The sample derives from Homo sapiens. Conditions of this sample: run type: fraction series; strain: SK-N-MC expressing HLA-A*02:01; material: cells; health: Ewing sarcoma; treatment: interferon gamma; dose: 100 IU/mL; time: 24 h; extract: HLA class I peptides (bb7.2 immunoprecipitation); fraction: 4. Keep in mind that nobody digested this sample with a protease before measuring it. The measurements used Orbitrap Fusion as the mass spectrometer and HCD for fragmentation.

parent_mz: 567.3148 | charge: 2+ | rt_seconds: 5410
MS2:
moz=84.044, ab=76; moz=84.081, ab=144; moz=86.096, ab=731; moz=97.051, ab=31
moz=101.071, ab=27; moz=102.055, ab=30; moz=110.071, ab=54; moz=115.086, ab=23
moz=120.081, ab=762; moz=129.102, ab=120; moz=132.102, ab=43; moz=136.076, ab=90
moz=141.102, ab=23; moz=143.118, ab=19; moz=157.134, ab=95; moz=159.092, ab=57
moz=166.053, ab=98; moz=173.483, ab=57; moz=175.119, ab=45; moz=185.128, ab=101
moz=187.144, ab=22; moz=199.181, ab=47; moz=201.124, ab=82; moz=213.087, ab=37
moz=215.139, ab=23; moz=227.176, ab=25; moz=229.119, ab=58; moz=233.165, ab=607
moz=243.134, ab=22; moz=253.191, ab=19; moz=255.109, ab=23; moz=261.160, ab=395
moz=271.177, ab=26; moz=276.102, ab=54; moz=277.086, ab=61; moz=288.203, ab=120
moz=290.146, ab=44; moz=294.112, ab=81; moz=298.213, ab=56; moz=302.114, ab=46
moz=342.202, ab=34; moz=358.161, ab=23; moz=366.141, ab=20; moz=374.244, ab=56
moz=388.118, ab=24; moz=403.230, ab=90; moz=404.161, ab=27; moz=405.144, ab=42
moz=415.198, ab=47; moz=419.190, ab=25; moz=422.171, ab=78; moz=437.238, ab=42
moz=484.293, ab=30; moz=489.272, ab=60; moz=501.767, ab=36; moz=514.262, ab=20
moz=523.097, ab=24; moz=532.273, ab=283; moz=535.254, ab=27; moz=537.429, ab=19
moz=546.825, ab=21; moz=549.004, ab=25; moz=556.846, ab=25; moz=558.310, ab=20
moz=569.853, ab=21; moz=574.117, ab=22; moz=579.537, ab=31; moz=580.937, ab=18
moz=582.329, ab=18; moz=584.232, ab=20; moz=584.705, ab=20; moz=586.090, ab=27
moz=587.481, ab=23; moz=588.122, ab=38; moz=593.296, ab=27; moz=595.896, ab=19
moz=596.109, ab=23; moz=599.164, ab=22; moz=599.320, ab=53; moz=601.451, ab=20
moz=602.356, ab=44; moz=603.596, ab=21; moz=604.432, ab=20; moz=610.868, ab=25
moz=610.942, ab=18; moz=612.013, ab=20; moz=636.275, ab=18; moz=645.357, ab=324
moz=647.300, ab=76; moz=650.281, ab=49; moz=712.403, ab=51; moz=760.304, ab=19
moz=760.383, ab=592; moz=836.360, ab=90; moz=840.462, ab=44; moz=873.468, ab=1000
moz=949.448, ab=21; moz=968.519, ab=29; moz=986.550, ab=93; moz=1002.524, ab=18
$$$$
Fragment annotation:
y1 +I 132.102
y2 +R 288.203
y3 +D 403.230
y4 +E 532.273
y5 +I 645.357
y6 +D 760.383
y7 +L 873.468
y7(2+) 437.238
y8 +L 986.550
b2 +FL 261.160
b3 +L 374.244
b4 +D 489.272
b5 +I 602.356
b8 +EDR 1002.524
b8(2+) 501.767
y2-NH3 271.177
y4-H2O 514.262
a2 233.165
precursor-H2O(2+) 558.310
int LL-CO 199.181
int LD-CO 201.124
int IE-CO 215.139
int LL 227.176
int LD 229.119
int IE 243.134
int LLD 342.202
int DIE 358.161
imm. E-H2O 84.044
imm. L/I 86.096
imm. E 102.055
imm. F 120.081
Call: FLLDIEDRI, probability 0.99
Mods: none
Formula: C52H84N12O16
Monoisotopic mass: 1132.6128 Da
Precursor mass error: +2.0 ppm
From protein: Bromodomain adjacent to zinc finger domain protein 1A (BAZ1A, Q9NRL2)
Protein's organism: Homo sapiens
Further peaks fit a co-eluting peptide: ALIWDIQQM[+15.9949] [z=2] - y1 166.053, b2 185.128, y2 294.112, b3 298.213, y3 422.171, b4 484.293, y4 535.254, b5 599.320, y5 650.281, b6 712.403, y6 836.360, b7 840.462, y7 949.448, b8 968.519